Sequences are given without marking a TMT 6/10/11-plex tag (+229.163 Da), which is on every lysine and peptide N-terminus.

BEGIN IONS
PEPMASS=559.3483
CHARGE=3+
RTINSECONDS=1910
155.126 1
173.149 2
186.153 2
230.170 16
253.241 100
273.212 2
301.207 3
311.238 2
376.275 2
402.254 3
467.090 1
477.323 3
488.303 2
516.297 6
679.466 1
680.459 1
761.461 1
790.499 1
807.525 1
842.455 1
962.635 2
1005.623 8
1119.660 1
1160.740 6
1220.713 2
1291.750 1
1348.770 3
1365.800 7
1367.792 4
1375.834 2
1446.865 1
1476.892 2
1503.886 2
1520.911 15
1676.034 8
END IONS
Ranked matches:
#1 ATNPTQKTK (90%)
Formula: C65[13C]12H133N16[15N]3O21
Monoisotopic mass: 1675.0237 Da
Share of listed intensity explained: 26%
Bonds covered: 7 of 8
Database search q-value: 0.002
Residues whose order the peaks leave open: P4-T5
Annotated peaks:
230.170,tag ion
273.212,a1
301.207,b1
376.275,y1
402.254,b2
477.323,y2
488.303,a3
516.297,b3
842.455,b6
962.635,y4
1160.740,y6
1375.834,y8
1676.034,p

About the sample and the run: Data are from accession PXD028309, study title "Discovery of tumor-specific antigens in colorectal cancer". Taxonomy: Homo sapiens. Sample details: material: colon tissue (tumor and matched normal adjacent tissue); clinical group: colorectal cancer patient; extract: MHC class I immunoprecipitation (W6/32); tmt channels: normal adjacent tissue (126) and tumor (127N). The enzyme used for digestion was trypsin. The instrument used was Orbitrap Exploris 480.